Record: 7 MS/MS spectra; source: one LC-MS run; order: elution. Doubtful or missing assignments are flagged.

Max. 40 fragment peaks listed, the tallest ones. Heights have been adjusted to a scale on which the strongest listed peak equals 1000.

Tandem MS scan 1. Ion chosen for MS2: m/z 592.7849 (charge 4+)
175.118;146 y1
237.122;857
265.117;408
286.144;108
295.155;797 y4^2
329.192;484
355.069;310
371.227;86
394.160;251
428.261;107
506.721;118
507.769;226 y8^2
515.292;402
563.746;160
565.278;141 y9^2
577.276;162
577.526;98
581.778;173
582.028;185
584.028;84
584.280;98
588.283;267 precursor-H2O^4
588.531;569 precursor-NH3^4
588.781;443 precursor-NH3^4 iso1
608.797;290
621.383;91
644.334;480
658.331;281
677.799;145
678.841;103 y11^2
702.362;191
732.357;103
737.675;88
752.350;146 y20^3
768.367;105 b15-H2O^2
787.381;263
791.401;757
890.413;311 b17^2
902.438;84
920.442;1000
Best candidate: LGTGQAVAFENIDKAPEERER and a calcium ion in place of two protons (+37.947 Da), position not fixed by the fragments
How sure: 40%
Competing matches: something unlisted [60%]
Observed mass: 2367.110 Da

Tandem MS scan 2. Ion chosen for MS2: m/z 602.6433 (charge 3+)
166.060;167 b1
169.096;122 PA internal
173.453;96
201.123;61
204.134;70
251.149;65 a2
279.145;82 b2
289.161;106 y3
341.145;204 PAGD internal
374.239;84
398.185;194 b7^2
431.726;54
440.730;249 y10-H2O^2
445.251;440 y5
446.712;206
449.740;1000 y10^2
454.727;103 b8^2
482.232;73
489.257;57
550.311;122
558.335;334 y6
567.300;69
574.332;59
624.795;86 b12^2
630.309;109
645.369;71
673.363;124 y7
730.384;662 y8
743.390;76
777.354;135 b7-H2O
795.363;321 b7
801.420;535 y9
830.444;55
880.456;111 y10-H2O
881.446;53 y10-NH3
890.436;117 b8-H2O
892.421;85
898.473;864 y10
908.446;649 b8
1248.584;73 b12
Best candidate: [Formyl]-HIGKDTDIPAGDIGVGGR
How sure: 80%
Competing matches: something unlisted [20%]
Observed mass: 1804.908 Da

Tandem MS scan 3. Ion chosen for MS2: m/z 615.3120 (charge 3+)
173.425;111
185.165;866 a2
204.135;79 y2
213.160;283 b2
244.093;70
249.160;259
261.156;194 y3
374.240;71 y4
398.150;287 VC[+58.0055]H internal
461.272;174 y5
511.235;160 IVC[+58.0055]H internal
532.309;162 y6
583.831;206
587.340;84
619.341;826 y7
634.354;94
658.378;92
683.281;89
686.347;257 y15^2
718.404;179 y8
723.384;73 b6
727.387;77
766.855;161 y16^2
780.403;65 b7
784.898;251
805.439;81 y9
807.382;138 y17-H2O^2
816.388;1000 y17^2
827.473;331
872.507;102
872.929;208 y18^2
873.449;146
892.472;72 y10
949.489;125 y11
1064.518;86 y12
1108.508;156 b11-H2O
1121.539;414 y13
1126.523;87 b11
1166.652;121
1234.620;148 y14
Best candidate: VIVC[+58.0055]HLGN[+0.9840]GSSVSASIGGK
How sure: 90%
Protein match: Acetate kinase (ackA, A0A3E2VGQ8); Observed mass: 1842.914 Da

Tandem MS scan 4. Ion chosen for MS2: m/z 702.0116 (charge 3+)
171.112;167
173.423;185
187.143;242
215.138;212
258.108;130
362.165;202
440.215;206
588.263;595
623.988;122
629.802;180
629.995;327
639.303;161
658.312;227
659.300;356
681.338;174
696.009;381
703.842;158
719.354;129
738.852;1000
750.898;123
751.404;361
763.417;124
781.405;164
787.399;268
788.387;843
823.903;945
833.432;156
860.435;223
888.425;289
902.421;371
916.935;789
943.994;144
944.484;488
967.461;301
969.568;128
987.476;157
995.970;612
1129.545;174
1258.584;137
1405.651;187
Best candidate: no peptide assigned
Observed mass: 2103.013 Da

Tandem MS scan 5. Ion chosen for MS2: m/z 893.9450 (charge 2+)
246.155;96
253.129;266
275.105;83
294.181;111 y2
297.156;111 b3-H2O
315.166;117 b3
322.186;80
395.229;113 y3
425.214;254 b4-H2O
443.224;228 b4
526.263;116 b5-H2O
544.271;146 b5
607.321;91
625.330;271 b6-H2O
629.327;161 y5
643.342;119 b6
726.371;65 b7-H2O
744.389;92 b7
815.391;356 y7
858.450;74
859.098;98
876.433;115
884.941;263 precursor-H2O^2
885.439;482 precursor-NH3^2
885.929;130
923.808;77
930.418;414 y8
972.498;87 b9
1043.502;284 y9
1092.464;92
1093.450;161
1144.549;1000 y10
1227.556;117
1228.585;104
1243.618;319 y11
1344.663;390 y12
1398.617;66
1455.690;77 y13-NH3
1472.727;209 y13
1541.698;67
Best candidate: [Formyl]-TGKQTVTIDGESFTFK
How sure: 80%
Competing matches: TGK[Formyl]QTVTIDGESFTFK [5%]; something unlisted [15%]
Protein match: Cell wall-binding repeat protein (CLOSTASPAR_06705, C0DBP8); Observed mass: 1785.875 Da

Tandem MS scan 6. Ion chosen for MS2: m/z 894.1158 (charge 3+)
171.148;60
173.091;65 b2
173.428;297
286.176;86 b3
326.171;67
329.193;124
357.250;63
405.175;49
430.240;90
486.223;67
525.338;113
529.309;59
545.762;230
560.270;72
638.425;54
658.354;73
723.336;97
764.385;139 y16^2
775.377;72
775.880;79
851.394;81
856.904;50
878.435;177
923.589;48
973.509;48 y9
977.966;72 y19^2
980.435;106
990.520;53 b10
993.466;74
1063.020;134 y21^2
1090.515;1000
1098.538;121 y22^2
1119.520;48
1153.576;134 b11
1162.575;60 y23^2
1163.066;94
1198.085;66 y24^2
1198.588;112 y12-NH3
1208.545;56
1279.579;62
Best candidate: TALAQAGIELYPGASGNADEAVDALLK with a sodium ion in place of a proton (+21.982 Da); the site is not settled
How sure: 40%
Competing matches: something unlisted [60%]
Observed mass: 2679.326 Da

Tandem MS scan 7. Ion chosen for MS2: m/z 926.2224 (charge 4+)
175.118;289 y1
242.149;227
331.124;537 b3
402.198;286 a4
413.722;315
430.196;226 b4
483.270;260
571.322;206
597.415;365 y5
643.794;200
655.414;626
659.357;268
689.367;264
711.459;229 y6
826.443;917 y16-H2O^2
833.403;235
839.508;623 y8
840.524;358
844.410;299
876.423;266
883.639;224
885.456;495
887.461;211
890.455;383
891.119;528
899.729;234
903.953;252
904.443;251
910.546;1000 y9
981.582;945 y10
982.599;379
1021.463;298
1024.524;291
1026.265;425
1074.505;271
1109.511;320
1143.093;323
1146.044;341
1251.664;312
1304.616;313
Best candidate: TNDVAGDGTTTATVLAQAMVNEGM[Oxidation]KNLAAGANPIVLR isolated at M+1
How sure: 50%
Competing matches: TNDVAGDGTTTATVLAQAM[Oxidation]VNEGMKNLAAGANPIVLR isolated at M+1 [35%]; something unlisted [15%]
Observed mass: 3700.860 Da (M+1 peak)

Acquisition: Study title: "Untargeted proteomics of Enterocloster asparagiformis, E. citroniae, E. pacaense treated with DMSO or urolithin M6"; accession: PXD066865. Study of urolithin metabolism by gut Enterocloster species. Cultures of E. asparagiformis, E. citroniae and E. pacaense were treated with urolithin M6 or DMSO vehicle, and untargeted proteomics was used to find proteins induced by the urolithin, leading to a 10-hydroxy urolithin dehydroxylase operon (uxd). Anaerobic cultures treated 4 h with 50 µM urolithin M6 or DMSO; cells pelleted, PBS-washed, sonicated in Tris/NaCl lysis buffer with protease inhibitors; soluble proteins analysed by untargeted LC-MS/MS on an Orbitrap Fusion. The sample: material: cell lysate; treatment: vehicle (DMSO); time: 4 h. Proteins were proteolysed with trypsin. The spectra were recorded on Orbitrap Fusion.